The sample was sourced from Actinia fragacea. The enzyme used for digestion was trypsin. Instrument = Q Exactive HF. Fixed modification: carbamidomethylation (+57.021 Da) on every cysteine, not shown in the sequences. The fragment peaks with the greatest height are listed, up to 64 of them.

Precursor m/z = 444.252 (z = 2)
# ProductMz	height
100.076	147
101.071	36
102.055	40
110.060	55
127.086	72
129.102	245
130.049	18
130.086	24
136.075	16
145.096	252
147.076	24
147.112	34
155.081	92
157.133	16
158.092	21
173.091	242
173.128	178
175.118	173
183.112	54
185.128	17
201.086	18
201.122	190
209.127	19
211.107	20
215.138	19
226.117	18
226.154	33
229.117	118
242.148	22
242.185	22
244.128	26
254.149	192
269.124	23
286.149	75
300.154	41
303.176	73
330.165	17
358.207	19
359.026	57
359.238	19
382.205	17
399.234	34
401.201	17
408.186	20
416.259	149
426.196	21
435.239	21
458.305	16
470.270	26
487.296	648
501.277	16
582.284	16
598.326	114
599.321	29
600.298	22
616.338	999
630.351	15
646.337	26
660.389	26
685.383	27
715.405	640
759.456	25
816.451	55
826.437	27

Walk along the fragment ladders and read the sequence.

Precursor m/z = 444.252, charge = 2+, neutral mass = 886.489 Da.

Series: y; read from: C-terminus; start: water plus a proton (19.018):
y1 175.118: +156.100 = R
y2 303.176: +128.058 = Q
y3 416.259: +113.083 = L/I
y4 487.296: +71.037 = A
y5 616.338: +129.042 = E
y6 715.405: +99.067 = V
y7 816.451: +101.046 = T
From the end of the y ladder to the whole peptide (MH+): 71.05 = A

Starting from a proton (1.007), the b series reads from the N-terminus:
b2 173.091: +172.084 = a gap, perhaps A + T
b4 401.201: +228.110 = a gap, perhaps D + L/I, or E + V, or M + P

The peptide comes out as ATVEALQR, calculated mass 886.487 Da. Caveat: nothing in these steps tells L from I.

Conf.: 99%
Peak labels:
mz,ion
101.071,immonium Q
102.055,immonium E
145.096,a2
155.081,b2-H2O
157.133,internal AL-CO
158.092,y1-NH3
173.091,b2
173.128,internal TV-CO
175.118,y1
183.112,internal TV-H2O
185.128,internal AL
201.086,internal EA
201.122,internal TV
211.107,internal VE-H2O
229.117,internal VE
242.148,internal LQ
254.149,b3-H2O
286.149,y2-NH3
300.154,internal VEA
303.176,y2
330.165,internal TVE
358.207,y6++
399.234,y3-NH3
401.201,b4
416.259,y3
435.239,precursor-H2O++
470.270,y4-NH3
487.296,y4
598.326,y5-H2O
616.338,y5
715.405,y6
816.451,y7